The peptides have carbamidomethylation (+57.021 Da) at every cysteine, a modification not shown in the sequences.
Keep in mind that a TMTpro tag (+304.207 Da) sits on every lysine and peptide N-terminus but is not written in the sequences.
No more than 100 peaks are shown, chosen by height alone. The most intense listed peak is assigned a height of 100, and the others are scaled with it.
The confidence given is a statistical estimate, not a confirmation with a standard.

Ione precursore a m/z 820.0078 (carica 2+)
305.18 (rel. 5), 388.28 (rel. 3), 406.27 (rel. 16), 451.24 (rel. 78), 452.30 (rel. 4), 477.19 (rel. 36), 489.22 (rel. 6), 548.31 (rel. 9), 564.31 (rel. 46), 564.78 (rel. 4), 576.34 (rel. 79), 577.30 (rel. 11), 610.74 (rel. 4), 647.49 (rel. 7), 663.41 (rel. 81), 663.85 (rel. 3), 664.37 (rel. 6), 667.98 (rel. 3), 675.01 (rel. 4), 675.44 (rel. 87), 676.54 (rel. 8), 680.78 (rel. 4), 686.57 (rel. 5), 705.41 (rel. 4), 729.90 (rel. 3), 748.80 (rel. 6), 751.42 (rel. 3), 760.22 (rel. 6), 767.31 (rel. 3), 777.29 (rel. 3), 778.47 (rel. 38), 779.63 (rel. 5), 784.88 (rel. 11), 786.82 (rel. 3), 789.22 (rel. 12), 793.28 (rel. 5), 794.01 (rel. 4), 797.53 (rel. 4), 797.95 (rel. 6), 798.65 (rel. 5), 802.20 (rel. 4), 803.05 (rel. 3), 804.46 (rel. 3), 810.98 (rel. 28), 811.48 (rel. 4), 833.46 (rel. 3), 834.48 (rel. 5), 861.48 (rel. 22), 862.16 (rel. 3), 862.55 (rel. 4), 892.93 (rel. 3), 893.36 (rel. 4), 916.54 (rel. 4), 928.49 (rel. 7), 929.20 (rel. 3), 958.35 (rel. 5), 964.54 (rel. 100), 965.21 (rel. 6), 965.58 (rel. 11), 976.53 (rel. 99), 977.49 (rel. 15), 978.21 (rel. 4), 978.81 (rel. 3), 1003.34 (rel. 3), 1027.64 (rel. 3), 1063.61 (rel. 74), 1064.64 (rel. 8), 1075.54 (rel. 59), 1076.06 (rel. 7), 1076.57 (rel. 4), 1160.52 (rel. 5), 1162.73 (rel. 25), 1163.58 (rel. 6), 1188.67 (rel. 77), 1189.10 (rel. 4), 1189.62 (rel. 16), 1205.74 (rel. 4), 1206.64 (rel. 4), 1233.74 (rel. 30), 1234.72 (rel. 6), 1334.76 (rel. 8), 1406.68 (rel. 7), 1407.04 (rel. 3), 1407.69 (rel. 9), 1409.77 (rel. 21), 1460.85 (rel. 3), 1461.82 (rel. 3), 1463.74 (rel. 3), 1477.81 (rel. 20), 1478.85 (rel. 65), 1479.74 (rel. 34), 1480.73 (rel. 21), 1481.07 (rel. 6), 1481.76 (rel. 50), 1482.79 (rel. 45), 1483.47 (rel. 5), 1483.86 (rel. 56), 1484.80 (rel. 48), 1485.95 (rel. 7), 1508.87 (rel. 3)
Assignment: TAVVWDVLK 0.99
Elemental formula: C65[13C]14H129N13[15N]4O19 | Precursor mass error: +0.5 ppm | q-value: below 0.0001 | Protein match: S-adenosylmethionine-dependent methyltransferase (KY5_2078c, A0A291Q6G1) | Protein positions: 32-40 | Protein's organism: Streptomyces formicae
Annotation:
* 451.24 = y1
* 564.31 = y2
* 663.41 = y3
* 778.47 = y4
* 964.54 = y5
* 1063.61 = y6
* 1162.73 = y7
* 1233.74 = y8
* 406.27 = b1
* 477.19 = b2
* 576.34 = b3
* 675.44 = b4
* 861.48 = b5
* 976.53 = b6
* 1075.54 = b7
* 1188.67 = b8
* 548.31 = a3
* 833.46 = a5
* 810.98 = p-H2O^2+
* 452.30 = y1 M+1
* 577.30 = b3 M+1
* 676.54 = b4 M+1
* 779.63 = y4 M+1
* 977.49 = b6 M+1
* 1064.64 = y6 M+1
* 1163.58 = y7 M+1
* 1234.72 = y8 M+1

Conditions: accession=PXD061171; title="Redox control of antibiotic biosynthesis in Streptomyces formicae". Source species: Streptomyces formicae. Recorded for this sample: material: whole-cell biomass; medium: SFM agar; time: 5 days growth. Cleavage enzyme: trypsin. The spectra come from Orbitrap Eclipse, and fragmentation was by CID. Fragments were measured at unit resolution, so match them within 0.5 m/z.